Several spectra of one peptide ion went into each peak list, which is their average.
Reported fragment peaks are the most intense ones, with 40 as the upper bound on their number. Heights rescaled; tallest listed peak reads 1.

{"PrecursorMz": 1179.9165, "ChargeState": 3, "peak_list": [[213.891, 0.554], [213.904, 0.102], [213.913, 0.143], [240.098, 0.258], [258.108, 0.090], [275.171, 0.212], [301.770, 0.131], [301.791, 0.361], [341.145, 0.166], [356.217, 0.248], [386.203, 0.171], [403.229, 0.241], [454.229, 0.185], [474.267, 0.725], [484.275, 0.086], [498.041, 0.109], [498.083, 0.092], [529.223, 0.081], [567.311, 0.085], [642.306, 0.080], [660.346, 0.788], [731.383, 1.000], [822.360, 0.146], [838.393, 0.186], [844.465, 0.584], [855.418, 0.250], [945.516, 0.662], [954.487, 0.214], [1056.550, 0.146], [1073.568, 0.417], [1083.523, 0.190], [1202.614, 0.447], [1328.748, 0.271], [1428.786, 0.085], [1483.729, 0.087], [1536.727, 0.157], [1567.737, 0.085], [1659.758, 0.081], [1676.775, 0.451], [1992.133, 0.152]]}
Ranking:
1) VC[+57.0215]GFQFH[+79.9663]PESILTTQGARLLEQTLAWAQQK [strong]
Monoisotopic mass: 3536.7276 Da
Intensity explained: 59%
Bond coverage: 10 of 29
Protein: Bifunctional protein TrpGD (trpGD, P00904)
Protein's organism: Escherichia coli
Residues the ladder does not order: V1-R18, Q29-K30
Ions assigned: {"240.098": "int. EQ-H2O", "258.108": "int. EQ", "275.171": "y2", "356.217": "int. LLE", "386.203": "y3-NH3", "403.229": "y3", "474.267": "y4", "484.275": "int. LLEQ", "660.346": "y5", "731.383": "y6", "844.465": "y7", "945.516": "y8", "1056.550": "y9-NH3", "1073.568": "y9", "1202.614": "y10", "1428.786": "y12"}

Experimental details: Source organism: Escherichia coli. Fragmentation method: HCD.